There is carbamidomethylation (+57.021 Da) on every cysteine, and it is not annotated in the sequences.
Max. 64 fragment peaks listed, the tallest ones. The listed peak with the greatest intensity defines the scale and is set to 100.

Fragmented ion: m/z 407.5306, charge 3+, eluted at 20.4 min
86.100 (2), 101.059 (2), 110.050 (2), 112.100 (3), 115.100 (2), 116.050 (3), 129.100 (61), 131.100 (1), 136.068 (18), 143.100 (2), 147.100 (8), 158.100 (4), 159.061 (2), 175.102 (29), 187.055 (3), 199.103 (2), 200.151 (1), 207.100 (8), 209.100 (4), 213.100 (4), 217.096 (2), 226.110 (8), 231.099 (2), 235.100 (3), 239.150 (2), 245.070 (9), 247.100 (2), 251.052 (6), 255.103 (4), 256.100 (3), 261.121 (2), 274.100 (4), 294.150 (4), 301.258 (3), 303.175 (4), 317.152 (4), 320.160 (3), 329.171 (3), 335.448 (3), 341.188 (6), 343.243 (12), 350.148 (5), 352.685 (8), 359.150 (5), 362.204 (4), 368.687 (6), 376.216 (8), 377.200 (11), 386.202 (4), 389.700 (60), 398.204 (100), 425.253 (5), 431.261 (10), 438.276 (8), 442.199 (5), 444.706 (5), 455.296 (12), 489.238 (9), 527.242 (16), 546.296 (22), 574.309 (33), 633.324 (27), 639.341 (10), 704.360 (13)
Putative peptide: DKASDASDKQR (fairly confident, 90%)
Monoisotopic mass: 1219.5793 Da | Explained intensity: 16% | Cleavages seen: 6 of 10 | Protein: Disks large-associated protein 4 (DLGAP4, Q9Y2H0) | Protein's organism: Homo sapiens | Precursor neutral mass: 1219.570 Da
Identified fragments:
y(2)+	303.175
y(3)+	431.261
y(4)+	546.296
y(5)+	633.324
y(6)+	704.360
y(6)++	352.685
y(9)++	489.238
y(8)-H2O++	444.706

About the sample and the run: Biological source: Homo sapiens. Sample conditions: material: skin tissue, formalin-fixed paraffin-embedded, laser-capture microdissected; clinical group: cutaneous squamous cell carcinoma tumor. The digesting enzyme was trypsin. Data were collected on LTQ Orbitrap.